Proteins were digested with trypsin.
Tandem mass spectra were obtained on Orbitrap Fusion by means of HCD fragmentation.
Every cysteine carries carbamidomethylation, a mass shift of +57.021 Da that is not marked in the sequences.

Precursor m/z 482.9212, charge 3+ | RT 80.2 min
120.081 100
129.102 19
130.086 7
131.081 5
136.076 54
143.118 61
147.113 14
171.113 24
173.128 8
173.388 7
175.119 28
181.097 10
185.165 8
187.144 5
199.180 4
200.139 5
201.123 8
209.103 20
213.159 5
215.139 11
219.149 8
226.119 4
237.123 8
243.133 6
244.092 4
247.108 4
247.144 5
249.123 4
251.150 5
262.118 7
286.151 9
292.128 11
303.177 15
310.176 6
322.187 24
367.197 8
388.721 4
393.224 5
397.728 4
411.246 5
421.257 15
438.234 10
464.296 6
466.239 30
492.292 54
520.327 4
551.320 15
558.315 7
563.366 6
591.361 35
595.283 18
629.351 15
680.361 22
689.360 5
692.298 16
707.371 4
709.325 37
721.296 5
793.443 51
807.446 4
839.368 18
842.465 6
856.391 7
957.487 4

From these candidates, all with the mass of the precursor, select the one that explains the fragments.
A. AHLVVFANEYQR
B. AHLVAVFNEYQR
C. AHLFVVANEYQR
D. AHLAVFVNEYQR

Candidate B: AHLVAVFNEYQR. Totals of matched b and y ions: 9 for A, 11 for B, 7 for C and 9 for D.

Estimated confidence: near certain, 99%
Peaks accounted for:
immonium F: 120.08
immonium Y: 136.08
int(VA-CO): 143.12
int(VA): 171.11
y1: 175.12
int(LV-CO): 185.17
b2: 209.10
int(LV): 213.16
int(VF-CO): 219.15
int(NE): 244.09
int(VF): 247.14
int(HL): 251.15
int(FN): 262.12
y2-NH3: 286.15
int(YQ): 292.13
y2: 303.18
b3: 322.19
b4: 421.26
a5: 464.30
y3: 466.24
b5: 492.29
a6: 563.37
b6: 591.36
y4: 595.28
y5-NH3: 692.30
y5: 709.33
y6-NH3: 839.37
y6: 856.39